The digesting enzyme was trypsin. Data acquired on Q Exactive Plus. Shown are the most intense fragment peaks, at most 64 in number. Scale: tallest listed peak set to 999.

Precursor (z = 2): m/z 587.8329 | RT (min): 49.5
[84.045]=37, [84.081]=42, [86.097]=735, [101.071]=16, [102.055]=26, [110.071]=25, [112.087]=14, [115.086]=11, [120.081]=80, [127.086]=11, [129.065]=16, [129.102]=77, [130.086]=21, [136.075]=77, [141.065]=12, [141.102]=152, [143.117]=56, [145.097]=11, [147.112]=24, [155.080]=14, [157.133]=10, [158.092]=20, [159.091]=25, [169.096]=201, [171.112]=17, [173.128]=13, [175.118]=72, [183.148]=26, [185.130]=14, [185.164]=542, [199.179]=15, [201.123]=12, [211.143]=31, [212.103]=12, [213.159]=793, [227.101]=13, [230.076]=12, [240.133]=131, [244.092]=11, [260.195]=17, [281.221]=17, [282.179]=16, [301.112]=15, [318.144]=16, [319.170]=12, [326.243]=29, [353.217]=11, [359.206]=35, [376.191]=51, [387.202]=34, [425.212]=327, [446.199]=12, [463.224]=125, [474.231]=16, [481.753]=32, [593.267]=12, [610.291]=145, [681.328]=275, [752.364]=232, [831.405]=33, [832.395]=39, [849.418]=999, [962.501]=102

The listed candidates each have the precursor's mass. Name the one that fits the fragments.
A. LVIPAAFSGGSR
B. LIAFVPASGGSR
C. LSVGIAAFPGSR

Answer: A, LVIPAAFSGGSR. Totals of matched b and y ions: 13 for A, 4 for B and 3 for C.

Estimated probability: 99%
Annotated peaks: 86.10 L/I immonium, 112.09 R-NH3 immonium, 120.08 F immonium, 141.10 int(PA-CO), 158.09 y1-NH3, 169.10 int(PA), 175.12 y1, 183.15 int(IP-CO), 185.16 a2, 211.14 int(IP), 213.16 b2, 240.13 int(PAA), 282.18 int(IPA), 319.17 y3, 326.24 b3, 353.22 int(IPAA), 376.19 y4, 387.20 int(PAAF), 425.21 y9^2, 446.20 y5-NH3, 463.22 y5, 474.23 int(PAAFS), 481.75 y10^2, 593.27 y6-NH3, 610.29 y6, 681.33 y7, 752.36 y8, 831.41 y9-H2O, 832.40 y9-NH3, 849.42 y9, 962.50 y10